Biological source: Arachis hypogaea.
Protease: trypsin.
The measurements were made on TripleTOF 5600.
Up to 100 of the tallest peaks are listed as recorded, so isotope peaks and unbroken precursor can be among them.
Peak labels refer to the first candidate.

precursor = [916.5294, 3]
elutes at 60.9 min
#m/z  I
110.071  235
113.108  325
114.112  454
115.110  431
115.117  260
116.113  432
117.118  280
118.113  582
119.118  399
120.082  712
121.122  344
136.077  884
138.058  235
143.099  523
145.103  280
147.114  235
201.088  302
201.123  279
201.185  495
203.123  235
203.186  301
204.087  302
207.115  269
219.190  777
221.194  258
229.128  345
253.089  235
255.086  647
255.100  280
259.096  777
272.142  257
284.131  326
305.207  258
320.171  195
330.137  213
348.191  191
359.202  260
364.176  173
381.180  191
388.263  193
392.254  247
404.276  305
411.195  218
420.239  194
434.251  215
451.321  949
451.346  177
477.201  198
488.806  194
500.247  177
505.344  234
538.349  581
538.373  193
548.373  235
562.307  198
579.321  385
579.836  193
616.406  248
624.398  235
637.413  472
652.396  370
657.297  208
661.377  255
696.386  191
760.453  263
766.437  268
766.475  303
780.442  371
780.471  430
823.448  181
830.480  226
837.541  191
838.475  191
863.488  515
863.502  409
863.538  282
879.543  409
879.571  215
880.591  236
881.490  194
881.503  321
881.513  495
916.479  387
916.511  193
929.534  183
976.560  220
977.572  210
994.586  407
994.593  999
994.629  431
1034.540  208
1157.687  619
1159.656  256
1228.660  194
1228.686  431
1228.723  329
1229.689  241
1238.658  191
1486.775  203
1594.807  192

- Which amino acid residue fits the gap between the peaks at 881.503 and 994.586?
  gap=113.083; residue=leucine or isoleucine (L/I); residue mass=113.084

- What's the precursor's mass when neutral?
  The calculation (m/z − 1.00728) × 3 returns 2746.566 Da.

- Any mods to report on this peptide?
  Yes. Modification(s): an iTRAQ 8-plex tag on the N-terminus and an iTRAQ 8-plex tag on K19.

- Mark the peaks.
  reporter: 113.108
reporter: 114.112
reporter: 115.110
reporter: 115.117
reporter: 116.113
reporter: 117.118
reporter: 118.113
reporter: 119.118
reporter: 121.122
imm(Y): 136.077
internal LYA: 348.191
y1: 451.321
y2: 538.349
a3: 624.398
y3: 637.413
b3: 652.396
y11++: 760.453
b5-H2O: 863.488
y5: 879.543
b5: 881.503
b6: 994.586
b8: 1228.686
b8 isotope: 1229.689
b10: 1486.775

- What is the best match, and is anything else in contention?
  [iTRAQ8plex]-SLFQTLYAEELGLVIEVSK[iTRAQ8plex] 0.99

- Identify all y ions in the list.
  y1, y2, y3, y5 and y11.

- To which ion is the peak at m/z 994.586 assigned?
  m/z 994.586 = b6; the first 6 residues (SLFQTL), charge 1+.

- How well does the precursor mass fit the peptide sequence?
  Taking 916.5279 as the calculated m/z, the error equals +1.7 ppm.

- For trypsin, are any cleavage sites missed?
  No site was missed.